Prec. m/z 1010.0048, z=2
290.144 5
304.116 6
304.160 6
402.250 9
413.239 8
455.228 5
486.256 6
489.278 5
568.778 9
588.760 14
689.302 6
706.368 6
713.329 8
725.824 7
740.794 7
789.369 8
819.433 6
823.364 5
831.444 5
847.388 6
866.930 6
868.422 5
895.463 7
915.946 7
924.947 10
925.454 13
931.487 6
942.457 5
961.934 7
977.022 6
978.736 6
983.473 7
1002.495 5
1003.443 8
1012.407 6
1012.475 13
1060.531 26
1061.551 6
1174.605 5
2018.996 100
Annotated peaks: y3 402.25, y4 489.28, y8 931.49, y9 1060.53, y17(2+) 924.95, b5 486.26, y17-H2O(2+) 915.95, precursor 2019.00, y17(2+)+i 925.45
Possible identities:
1) AVSLDDGSTIELNTNSQVR (0.90)
Formula: C82H139N25O34
Backbone bonds with an ion: 6 of 18
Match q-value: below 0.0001
Source protein: FecR family protein (CCNA_02791, A0A0H3CBH1)
Position in protein: 146-164
Species: Caulobacter vibrioides
Precursor neutral mass: 2017.995 Da
Residues whose order the peaks leave open: A1-V2, S3-D5, D6-I10, L12-N15, Q17-R19

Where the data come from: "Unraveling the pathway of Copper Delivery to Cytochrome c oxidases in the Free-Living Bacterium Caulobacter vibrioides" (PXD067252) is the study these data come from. Sample source (organism): Caulobacter vibrioides NA1000. Experimental condition: strain: NA1000; material: whole cells. Proteins were proteolysed with trypsin. MS used: timsTOF Pro.